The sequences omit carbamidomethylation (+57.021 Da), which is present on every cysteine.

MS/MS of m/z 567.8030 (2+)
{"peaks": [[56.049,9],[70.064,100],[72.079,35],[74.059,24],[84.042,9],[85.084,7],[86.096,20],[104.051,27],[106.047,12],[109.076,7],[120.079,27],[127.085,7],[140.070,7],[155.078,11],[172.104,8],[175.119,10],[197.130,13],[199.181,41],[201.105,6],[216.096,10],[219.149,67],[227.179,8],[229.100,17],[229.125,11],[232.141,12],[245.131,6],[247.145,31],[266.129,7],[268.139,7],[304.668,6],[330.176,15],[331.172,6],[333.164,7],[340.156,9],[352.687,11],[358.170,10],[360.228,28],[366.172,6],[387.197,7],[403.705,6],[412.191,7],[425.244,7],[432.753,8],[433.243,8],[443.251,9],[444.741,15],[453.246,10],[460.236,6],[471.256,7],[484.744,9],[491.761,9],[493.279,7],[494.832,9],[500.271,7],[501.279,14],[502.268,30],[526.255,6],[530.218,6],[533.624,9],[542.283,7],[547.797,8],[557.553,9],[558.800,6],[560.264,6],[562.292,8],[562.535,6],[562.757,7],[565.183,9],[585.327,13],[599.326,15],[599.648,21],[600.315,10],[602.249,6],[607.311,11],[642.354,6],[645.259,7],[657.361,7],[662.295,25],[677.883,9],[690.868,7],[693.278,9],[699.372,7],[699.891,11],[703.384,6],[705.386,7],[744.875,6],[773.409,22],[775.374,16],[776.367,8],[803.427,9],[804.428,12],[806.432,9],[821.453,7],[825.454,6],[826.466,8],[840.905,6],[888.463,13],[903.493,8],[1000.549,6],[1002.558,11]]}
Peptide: FVLICPTER (confident)
Formula: C51H83N13O14S; Organism: Haloferax mediterranei; Order not fixed by the main ion series: F1-V2, P6-E8
Assigned peaks: imm P (70.064); a2 (219.149); imm V (72.079); b2 (247.145); y4 (502.268); b3 (360.228); imm F (120.079); y5 (662.295); imm T (74.059); imm L/I (86.096); y6 (775.374); y7^2 (444.741); y7 (888.463); y1 (175.119); y3-18 (387.197); y5-17 (645.259); precursor-18^2 (558.800)

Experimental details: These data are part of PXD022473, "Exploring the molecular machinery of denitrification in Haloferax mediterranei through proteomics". Organism of origin: Haloferax mediterranei ATCC 33500. Recorded for this sample: strain: R-4 (ATCC 33500); material: membrane fraction (detergent micelles); genotype: wild type; treatment: anaerobic with 50 mM nitrate (denitrifying); time: 6 days anaerobic incubation; medium: 20% salt water with 0.5% yeast extract; extract: Triton X-100 solubilised membrane proteins; method: reversed-phase peptide LC, positive ESI QTOF, Auto MS/MS. Protein cleavage by trypsin. Which fragmentation method? CID.